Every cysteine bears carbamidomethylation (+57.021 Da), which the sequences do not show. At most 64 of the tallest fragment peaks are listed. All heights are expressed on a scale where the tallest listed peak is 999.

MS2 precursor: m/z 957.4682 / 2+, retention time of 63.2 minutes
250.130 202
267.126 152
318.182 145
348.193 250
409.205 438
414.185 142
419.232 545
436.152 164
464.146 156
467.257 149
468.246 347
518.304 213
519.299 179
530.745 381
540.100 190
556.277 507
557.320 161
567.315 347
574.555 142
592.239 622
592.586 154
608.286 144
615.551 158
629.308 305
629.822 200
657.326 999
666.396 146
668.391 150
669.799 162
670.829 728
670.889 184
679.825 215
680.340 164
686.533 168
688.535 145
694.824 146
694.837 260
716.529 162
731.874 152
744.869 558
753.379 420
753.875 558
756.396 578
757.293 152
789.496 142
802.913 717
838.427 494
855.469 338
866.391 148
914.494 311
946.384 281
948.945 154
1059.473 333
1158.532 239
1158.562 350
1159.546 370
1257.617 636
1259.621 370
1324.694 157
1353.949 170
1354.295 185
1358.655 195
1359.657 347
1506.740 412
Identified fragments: 318.18 FVA internal, 348.19 VTF internal, 409.21 y4, 419.23 TFVA internal, 436.15 a4, 464.15 b4, 468.25 PEQL internal, 556.28 y5, 567.32 PEQLV internal, 592.24 b5, 629.31 b11^2, 657.33 y6, 670.83 b12-H2O^2, 679.83 b12^2, 744.87 b13-NH3^2, 753.38 b13^2, 753.88 b13^2+i, 756.40 y7, 802.91 b14^2, 838.43 b15^2, 855.47 y8, 946.38 b8, 948.95 precursor-NH3^2, 1059.47 b9, 1158.53 b10, 1257.62 b11, 1358.66 b12
Interpretation: SECSKPEQLVVTFVAGY (confidence 99%)
Modified residues: only the fixed ones
Chemical formula: C85H132N20O28S
Share of listed intensity explained: 60%
Bonds covered: 10 of 16
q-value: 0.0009
Protein: Solute carrier family 25 member 3 (SLC25A3, Q00325)
Order not fixed by the main ion series: S1-S4, P6-Q8, G16-Y17

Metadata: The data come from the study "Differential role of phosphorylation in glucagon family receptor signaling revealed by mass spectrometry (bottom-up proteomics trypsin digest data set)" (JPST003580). organism=Homo sapiens. Sample details: strain: FreeStyle 293-F; material: cells; treatment: vehicle (DMSO); time: 10 min. The peptides result from digestion with trypsin.